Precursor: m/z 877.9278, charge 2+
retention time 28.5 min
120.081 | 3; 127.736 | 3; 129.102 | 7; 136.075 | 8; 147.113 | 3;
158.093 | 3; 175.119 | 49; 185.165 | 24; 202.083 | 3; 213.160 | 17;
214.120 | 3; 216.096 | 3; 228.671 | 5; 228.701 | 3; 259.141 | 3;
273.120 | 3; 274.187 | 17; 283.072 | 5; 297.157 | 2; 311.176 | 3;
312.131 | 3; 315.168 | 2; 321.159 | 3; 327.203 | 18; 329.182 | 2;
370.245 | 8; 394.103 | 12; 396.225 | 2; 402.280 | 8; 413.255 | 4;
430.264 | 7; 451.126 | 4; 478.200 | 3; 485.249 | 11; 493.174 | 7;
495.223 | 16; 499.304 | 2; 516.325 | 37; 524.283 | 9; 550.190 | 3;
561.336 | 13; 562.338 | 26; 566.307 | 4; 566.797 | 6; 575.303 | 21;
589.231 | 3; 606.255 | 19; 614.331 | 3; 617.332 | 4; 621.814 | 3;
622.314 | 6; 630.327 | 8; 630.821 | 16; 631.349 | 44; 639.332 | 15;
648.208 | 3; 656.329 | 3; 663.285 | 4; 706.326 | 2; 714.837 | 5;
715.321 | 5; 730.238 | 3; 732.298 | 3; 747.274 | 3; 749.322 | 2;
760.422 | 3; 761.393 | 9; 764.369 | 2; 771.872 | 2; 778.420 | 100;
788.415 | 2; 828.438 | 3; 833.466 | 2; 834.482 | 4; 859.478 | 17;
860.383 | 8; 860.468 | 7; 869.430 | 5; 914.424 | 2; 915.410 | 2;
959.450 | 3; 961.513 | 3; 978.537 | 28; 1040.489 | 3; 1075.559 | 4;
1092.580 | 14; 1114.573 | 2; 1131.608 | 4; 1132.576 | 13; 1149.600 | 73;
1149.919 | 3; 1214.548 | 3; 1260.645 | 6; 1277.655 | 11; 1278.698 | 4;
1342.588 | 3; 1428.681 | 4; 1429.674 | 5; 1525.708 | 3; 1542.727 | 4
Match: IVNC(+47.98)QGNTVFDNKVR
Estimated confidence: probable, 90%
Alternative assignments: none
Formula: C72H119N23O26S | Error: -0.4 ppm | Backbone bonds with an ion: 12 of 14 | Precursor neutral mass: 1753.841 Da | Stretches of unproven order: I1-V2, T8-V9
Ion assignments: y6 at 778.420 | y10 at 1149.600 | y1 at 175.119 | y5 at 631.349 | y4 at 516.325 | y8 at 978.537 | a2 at 185.165 | y10++ at 575.303 | b5 at 606.255 | b3 at 327.203 | y2 at 274.187 | b2 at 213.160 | y7-H2O at 859.478 | y11-NH3++ at 630.821 | y11++ at 639.332 | y9 at 1092.580 | y10-NH3 at 1132.576 | internal NC(+47.98)Q at 394.103 | y11 at 1277.655 | y6-NH3 at 761.393 | y3 at 402.280 | y11-H2O++ at 630.327 | y7-NH3 at 860.468 | internal VNC(+47.98)Q at 493.174 | y12++ at 714.837 | y9-NH3 at 1075.559 | internal NC(+47.98)QG at 451.126 | y1-NH3 at 158.093 | y8-NH3 at 961.513 | b4 at 478.200 | b5-NH3 at 589.231 | y5-NH3 at 614.331 | imm(F) at 120.081 | internal GNT at 273.120 | internal NT at 216.096 | internal VN at 214.120 | internal NTV-H2O at 297.157 | internal NTV at 315.168 | y4-NH3 at 499.304

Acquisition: Cleaved with trypsin. Peptides were fragmented with HCD and the spectra were recorded on Q Exactive HF.